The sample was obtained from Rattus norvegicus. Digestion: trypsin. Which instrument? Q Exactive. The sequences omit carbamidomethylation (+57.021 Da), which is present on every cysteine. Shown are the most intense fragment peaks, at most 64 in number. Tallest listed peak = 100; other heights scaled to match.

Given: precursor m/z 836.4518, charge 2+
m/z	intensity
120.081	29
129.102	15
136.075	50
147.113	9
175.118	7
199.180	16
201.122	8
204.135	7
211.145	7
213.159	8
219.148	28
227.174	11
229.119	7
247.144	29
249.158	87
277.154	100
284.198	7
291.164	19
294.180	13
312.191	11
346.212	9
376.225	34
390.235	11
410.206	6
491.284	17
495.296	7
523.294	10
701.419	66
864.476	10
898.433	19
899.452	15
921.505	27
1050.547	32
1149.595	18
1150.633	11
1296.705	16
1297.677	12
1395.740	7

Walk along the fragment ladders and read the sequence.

Converting the precursor at m/z 836.4518 (2+) to neutral mass gives 1670.889 Da.

Reading from the C-terminal end, the y series starts at water plus a proton (19.018):
y1 147.113: +128.095 = K
y2 204.135: +57.022 = G
y3 291.164: +87.029 = S
y4 390.235: +99.071 = V
y5 491.284: +101.049 = T
y7 701.419: +210.135 = possibly L/I + P (order not shown)
y8 864.476: +163.057 = Y
y9 921.505: +57.029 = G
y10 1050.547: +129.042 = E
y? 1395.740: +345.193 = a gap of unknown composition
MH+ exceeds the last y ion by 276.16, corresponding to possibly L/I + Y (order not shown)

Reading the b ions from the N-terminus, with a proton (1.007) as the start:
b2 277.154: +276.147 = possibly L/I + Y (order not shown)
b3 376.225: +99.071 = V
b4 523.294: +147.069 = F

Between the cleavages of b 523.294 and y 1050.547, by the precursor mass: 99.06 = V

What the steps support is [276.147]VFVEGY[210.135]TVSGK; they leave the rest open.

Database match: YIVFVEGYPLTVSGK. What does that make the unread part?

276.147 = YI (calculated 276.147)
210.135 = PL (calculated 210.137)
The peptide's calculated mass is 1670.892 Da.

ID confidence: firm, 99%
Fragment matches: imm. F 120.081; y(1)-H2O 129.102; imm. Y 136.075; y(1) 147.113; int. TV 201.122; y(2) 204.135; int. PL 211.145; int. IV 213.159; int. VF-CO 219.148; int. VE 229.119; int. VF 247.144; a(2) 249.158; b(2) 277.154; y(3) 291.164; int. PLT-H2O 294.180; int. PLT 312.191; int. VFV 346.212; b(3) 376.225; y(4) 390.235; y(5) 491.284; a(4) 495.296; b(4) 523.294; y(7) 701.419; y(8) 864.476; y(9) 921.505; y(10) 1050.547; y(13) 1395.740